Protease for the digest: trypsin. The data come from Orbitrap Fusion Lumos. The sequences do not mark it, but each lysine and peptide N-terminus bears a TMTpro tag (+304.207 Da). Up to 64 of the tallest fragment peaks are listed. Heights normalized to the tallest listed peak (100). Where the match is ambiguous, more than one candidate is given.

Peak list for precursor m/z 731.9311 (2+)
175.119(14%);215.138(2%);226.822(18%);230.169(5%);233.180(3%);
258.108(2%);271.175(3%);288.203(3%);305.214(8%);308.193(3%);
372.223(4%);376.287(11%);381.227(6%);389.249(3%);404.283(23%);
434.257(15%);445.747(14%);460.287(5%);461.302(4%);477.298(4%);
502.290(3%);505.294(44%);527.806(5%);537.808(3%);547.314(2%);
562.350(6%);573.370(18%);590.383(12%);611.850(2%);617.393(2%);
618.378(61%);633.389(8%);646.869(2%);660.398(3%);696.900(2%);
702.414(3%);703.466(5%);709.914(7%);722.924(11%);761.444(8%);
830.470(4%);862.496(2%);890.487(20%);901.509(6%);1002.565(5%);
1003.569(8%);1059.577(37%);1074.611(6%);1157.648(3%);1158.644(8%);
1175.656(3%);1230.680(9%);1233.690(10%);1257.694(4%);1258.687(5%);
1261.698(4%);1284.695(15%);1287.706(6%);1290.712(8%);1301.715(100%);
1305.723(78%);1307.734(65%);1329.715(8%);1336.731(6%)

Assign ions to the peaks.
y1 at 175.119, y2 at 288.203, y3 at 389.249, y4 at 460.287, y5 at 573.370, y6 at 702.414, y7 at 830.470, y8 at 901.509, y9 at 1002.565, y10 at 1059.577, b1 at 404.283, b2 at 461.302, b3 at 562.350, b4 at 633.389, b5 at 761.444, b6 at 890.487, b7 at 1003.569, b8 at 1074.611, b9 at 1175.656, y2-17 at 271.175, y3-17 at 372.223, b9-18 at 1157.648, a1 at 376.287, a6 at 862.496, parent-18^2+ at 722.924, tag ion at 305.214

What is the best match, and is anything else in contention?
VGTAQELATLR [99%]